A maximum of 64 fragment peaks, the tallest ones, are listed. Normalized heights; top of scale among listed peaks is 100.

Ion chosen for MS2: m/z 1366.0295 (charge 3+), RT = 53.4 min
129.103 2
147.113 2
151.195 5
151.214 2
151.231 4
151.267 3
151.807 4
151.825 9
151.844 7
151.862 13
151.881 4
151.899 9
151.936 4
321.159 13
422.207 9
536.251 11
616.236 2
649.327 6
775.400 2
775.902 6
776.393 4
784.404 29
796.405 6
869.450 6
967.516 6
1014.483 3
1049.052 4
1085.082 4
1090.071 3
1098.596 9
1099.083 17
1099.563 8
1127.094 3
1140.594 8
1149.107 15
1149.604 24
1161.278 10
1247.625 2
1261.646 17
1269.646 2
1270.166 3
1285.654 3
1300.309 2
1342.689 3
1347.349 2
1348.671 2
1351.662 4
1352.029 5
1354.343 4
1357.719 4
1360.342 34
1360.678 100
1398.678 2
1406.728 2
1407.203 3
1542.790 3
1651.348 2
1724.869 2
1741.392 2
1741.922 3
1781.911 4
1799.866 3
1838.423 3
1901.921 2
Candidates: {"QADWDAALRGVRLDGLPVYVTPGSCGLGTLSMFLNTC(+71.04)K": 0.40}
Observed mass: 4095.067 Da
Peaks accounted for: 129.103 = y(1)-H2O; 147.113 = y(1); 321.159 = y(2); 422.207 = y(3); 536.251 = y(4); 616.236 = b(5); 649.327 = y(5); 775.400 = b(14)-H2O++; 784.404 = b(14)++; 796.405 = y(6); 869.450 = b(16)++; 967.516 = b(18)++; 1014.483 = y(8); 1049.052 = b(19)++; 1090.071 = b(20)-NH3++; 1098.596 = b(20)++; 1140.594 = b(21)-NH3++; 1149.107 = b(21)++; 1149.604 = b(21)++ M+1; 1269.646 = b(24)++; 1360.342 = prec-NH3+++; 1360.678 = prec-NH3+++ M+1; 1799.866 = y(17)

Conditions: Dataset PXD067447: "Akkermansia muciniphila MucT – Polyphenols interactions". Source species: Akkermansia muciniphila ATCC BAA-835. Cell pellets lysed by sonication in Tris buffer, proteins reduced, alkylated and trypsin digested; peptides analysed by nanoLC-MS/MS on an nLC1000 with an Orbitrap Exploris 480. Recorded for this sample: strain: MucT (ATCC BAA-835); material: cells; medium: basal medium; treatment: vehicle control; time: 21 h. Enzyme: trypsin. For these measurements the instrument was Orbitrap Exploris 480 and fragmentation was done by HCD.